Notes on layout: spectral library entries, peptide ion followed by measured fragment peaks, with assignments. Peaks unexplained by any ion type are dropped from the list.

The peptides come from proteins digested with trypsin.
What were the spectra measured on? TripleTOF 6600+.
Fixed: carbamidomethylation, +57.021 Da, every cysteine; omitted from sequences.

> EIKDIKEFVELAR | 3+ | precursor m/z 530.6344
120.081	19	immonium F
158.095	8	y1-NH3
215.139	23	a2
243.133	15	b2
247.142	12	internal FV
419.736	19	b7-H2O^2
468.241	39	b4-H2O
487.617	12	y12^3
488.282	100	y4
496.282	16	y8^2
587.353	46	y5
610.334	27	y10^2
674.384	39	y11^2
709.428	19	b6-H2O
734.413	54	y6
838.466	12	b7-H2O
845.458	12	y7-H2O
863.460	58	y7
1104.635	17	y9
Reliability: secure, 99%

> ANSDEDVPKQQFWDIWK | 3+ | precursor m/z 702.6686
147.114	17	y1
169.060	30	b2-NH3
186.086	57	b2
333.192	13	y2
354.211	9	internal PKQ
371.120	17	b4-NH3
446.273	13	y3
447.137	15	internal SDED
561.302	12	y4
714.265	9	b7-NH3
747.371	10	y5
876.440	9	y6-H2O
894.448	19	y6
917.439	19	y14^2
1150.565	9	y8
1375.713	100	y10
1474.781	37	y11
1589.816	26	y12
1718.869	17	y13
1920.907	73	y15
Reliability: secure, 99%